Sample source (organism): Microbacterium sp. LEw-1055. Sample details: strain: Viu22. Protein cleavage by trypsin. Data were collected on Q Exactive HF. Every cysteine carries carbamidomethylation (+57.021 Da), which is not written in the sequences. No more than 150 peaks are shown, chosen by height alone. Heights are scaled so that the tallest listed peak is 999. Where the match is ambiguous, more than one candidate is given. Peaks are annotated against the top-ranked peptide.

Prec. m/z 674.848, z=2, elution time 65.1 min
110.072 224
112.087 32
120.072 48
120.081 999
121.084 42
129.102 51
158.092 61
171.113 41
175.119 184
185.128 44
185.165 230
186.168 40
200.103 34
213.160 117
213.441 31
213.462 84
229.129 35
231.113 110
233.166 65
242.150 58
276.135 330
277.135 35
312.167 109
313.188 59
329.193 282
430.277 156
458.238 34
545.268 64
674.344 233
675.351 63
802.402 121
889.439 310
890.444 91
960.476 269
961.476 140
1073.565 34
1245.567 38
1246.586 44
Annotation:
175.12: y1
329.19: y3
458.24: y4
545.27: y5
802.40: y8
889.44: y9
960.48: y10
1073.57: y11
276.14: b3
158.09: y1-17
312.17: y3-17
185.13: internal LA
112.09: imm. R-17
120.08: imm. F
121.08: imm. F isotope
277.14: b3 isotope
890.44: y9 isotope
961.48: y10 isotope
Top candidate: GAFLASGSLSEPGR (prob. 99%)
Formula: C58H93N17O20 | Theoretical neutral mass: 1347.6783 Da | Matched intensity: 64% | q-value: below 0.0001